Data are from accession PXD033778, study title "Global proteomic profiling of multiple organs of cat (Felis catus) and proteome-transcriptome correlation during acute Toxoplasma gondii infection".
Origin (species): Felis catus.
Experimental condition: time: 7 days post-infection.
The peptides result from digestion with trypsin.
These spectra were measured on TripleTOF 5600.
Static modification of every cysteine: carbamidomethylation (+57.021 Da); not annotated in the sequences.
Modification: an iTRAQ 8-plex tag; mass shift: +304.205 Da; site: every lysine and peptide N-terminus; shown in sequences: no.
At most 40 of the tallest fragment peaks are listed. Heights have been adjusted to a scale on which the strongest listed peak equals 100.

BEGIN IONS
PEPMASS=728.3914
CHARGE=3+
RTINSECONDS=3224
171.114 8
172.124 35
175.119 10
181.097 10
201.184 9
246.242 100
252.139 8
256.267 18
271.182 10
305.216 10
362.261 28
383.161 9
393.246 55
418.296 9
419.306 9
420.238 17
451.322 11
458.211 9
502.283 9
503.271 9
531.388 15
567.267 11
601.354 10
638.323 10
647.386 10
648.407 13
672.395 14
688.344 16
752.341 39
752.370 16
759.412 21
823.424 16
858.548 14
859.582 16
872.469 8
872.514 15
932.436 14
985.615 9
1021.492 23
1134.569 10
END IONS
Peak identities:
y(1)+ +R	175.119
y(7)+	823.424
b(1)+ +D	420.238
b(2)+ +M(+15.99)	567.267
b(3)+ +A	638.323
b(4)+ +N	752.341
b(7)+ +PTA	1021.492
b(8)+ +L	1134.569
y(7)-CH4SO+	759.412
b(6)-H2O+	932.436
Match: DM(+15.99)ANPTALLLSAVMM(+15.99)LR
Estimated confidence: 0.50
Alternative assignments: DM(+15.99)ANPTALLLSAVM(+15.99)MLR 0.50
The peaks do not settle the modification site.
Protein match: Isocitrate dehydrogenase [NAD] subunit, mitochondrial (IDH3A, A0ABI7Z6N7) | Location: 300-316 | Organism: Felis catus